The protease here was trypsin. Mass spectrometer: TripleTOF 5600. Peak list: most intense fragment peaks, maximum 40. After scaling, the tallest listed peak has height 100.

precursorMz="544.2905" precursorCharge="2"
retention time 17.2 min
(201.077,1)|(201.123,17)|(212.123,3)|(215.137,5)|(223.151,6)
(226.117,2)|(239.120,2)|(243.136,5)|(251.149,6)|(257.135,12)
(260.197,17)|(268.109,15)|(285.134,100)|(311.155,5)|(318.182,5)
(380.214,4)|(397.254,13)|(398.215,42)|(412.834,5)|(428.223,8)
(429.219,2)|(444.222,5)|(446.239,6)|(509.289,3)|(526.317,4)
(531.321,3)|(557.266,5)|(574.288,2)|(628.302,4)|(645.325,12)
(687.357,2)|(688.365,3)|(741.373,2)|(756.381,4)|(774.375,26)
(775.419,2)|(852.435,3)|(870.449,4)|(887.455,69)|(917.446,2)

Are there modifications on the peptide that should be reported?
Modifications to report: none.

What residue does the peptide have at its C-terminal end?
The residue is lysine (K).

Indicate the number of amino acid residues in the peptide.
Its length is 10 residues.

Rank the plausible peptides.
#1 TVIEAQQGNK, probability 95%
#2 LSLEAQEAAR, probability 5%
More than one sequence is compatible with the scan.

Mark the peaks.
mz,ion
201.12,b2
318.18,y3
428.22,y4-H2O
446.24,y4
557.27,y5-NH3
574.29,y5
628.30,y6-NH3
645.33,y6
774.38,y7
870.45,y8-NH3
887.46,y8

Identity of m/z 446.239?
Ion: y4. m/z: 446.239. Corresponds to the last 4 residues (QGNK), charge 1+.

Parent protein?
Toll-interacting protein A (tollipa, Q4LBC8), residues 254 to 263 (other genes whose proteins hold it: 2).

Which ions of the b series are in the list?
b2.